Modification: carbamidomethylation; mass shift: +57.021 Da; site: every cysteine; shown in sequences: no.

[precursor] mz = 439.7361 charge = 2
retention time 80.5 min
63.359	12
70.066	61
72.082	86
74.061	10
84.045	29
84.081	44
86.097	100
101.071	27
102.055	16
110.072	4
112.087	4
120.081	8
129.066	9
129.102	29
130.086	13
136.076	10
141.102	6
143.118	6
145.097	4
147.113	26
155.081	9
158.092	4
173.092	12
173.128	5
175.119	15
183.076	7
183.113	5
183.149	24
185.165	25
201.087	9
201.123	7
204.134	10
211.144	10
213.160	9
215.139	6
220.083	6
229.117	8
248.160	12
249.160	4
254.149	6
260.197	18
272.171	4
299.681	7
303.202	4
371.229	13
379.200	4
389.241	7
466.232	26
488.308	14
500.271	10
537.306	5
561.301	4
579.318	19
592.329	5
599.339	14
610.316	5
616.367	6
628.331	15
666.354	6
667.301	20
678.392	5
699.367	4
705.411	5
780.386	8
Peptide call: EAVLSMTK 0.99
Modified residues: none | Chemical formula: C37H67N9O13S | Calculated mass: 877.4579 Da | Error: -0.3 ppm | Intensity explained: 51% | Backbone bonds with an ion: 6 of 7 | Termini: one end was not made by the enzyme | Order not fixed by the main ion series: E1-A2
Fragment annotation:
  72.082 imm(V)
  74.061 imm(T)
  84.045 imm(E-H2O)
  84.081 imm(K-NH3)
  86.097 imm(L/I)
  102.055 a1+
  129.102 y1-H2O+
  130.086 y1-NH3+
  147.113 y1+
  173.092 a2+
  183.076 b2-H2O+
  201.087 b2+
  248.160 y2+
  371.229 int. AVLS
  379.200 y3+
  466.232 y4+
  500.271 b5+
  561.301 y5-H2O+
  579.318 y5+

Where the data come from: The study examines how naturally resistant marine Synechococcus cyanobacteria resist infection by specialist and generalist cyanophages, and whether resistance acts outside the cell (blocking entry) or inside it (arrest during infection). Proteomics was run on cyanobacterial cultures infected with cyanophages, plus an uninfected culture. Sample details: organism: Synechococcus; treatment: cyanophage infection. enzyme=trypsin. Which instrument and fragmentation? Q Exactive and HCD.